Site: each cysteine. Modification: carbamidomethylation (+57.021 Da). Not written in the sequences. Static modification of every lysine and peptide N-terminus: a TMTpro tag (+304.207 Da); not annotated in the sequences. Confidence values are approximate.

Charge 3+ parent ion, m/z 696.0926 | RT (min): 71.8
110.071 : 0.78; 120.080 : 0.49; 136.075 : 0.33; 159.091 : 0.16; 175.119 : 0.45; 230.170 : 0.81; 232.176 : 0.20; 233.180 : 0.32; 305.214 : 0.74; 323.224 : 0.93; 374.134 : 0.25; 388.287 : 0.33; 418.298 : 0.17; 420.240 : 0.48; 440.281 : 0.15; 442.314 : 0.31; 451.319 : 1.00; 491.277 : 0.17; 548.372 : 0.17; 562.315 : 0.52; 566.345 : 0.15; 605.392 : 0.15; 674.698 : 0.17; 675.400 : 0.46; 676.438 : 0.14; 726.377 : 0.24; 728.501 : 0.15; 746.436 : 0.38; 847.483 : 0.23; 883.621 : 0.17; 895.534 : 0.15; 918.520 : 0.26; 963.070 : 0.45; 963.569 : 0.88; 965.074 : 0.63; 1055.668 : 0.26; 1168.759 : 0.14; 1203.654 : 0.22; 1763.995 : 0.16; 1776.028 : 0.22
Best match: DAALATALGDKK [0.99]
Modified residues: only the fixed ones | Molecular formula: C74[13C]21H163N17[15N]6O27 | Calculated mass: 2085.2615 Da | Intensity explained: 37% | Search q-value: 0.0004 | Stretches of unproven order: G9-D10
Explained peaks: 305.214 cleaved tag; 420.240 b1; 442.314 y2(2+); 451.319 y1; 491.277 b2; 562.315 b3; 675.400 b4; 746.436 b5; 847.483 b6; 883.621 y2; 918.520 b7; 1055.668 y4; 1168.759 y5; 1203.654 b10

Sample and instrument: Origin (species): Homo sapiens. enzyme=trypsin. The instrument in this experiment was Orbitrap Exploris 480; ions were fragmented by HCD.